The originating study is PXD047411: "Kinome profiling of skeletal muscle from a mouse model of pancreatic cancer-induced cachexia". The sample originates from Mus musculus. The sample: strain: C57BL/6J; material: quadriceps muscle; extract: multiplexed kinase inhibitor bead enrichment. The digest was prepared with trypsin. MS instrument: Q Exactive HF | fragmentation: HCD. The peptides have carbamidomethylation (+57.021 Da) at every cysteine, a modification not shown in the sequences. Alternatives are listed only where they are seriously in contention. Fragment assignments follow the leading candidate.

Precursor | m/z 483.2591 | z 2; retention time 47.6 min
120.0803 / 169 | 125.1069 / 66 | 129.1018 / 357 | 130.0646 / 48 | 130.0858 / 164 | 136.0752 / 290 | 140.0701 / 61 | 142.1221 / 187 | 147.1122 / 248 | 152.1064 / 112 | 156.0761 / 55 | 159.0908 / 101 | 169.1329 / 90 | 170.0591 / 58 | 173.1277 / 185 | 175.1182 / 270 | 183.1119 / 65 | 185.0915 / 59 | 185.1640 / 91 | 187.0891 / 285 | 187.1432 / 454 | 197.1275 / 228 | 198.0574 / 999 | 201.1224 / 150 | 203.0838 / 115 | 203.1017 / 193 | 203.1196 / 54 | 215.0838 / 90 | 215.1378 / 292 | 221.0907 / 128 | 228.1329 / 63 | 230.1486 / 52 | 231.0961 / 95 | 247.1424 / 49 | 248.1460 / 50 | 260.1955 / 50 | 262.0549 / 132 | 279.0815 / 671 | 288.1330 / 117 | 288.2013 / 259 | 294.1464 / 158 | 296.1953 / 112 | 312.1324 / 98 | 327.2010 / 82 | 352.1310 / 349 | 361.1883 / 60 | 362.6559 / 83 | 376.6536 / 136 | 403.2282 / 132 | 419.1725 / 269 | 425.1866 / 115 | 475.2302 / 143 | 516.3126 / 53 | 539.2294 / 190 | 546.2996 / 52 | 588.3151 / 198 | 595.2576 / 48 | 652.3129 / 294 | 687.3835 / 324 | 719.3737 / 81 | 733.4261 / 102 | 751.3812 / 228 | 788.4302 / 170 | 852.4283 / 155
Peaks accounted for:
m/z 147.1122: y1 +K
m/z 294.1464: y2 +M(ox)
m/z 425.1866: y3 +M
m/z 539.2294: y4 +N
m/z 652.3129: y5 +L
m/z 751.3812: y6 +V
m/z 852.4283: y7 +T
m/z 215.1378: b2 +LT
m/z 129.1018: y1-H2O
m/z 130.0858: y1-NH3
m/z 230.1486: y2-CH4SO
m/z 361.1883: y3-CH4SO
m/z 475.2302: y4-CH4SO
m/z 588.3151: y5-CH4SO
m/z 687.3835: y6-CH4SO
m/z 788.4302: y7-CH4SO
m/z 197.1275: b2-H2O
m/z 296.1953: b3-H2O
m/z 187.1432: a2
m/z 327.2010: int VLN
Candidate: LTVLNMM(ox)K 95% / LTVLNM(ox)MK 5%
Mods: oxidation on M7
Calculated monoisotopic mass: 964.5086 Da
Mass error: -5.1 ppm
Bonds covered: 7 of 7
Protein match: Titin (Ttn, A2ASS6)
Taxon: Mus musculus
Residues whose order the peaks leave open: none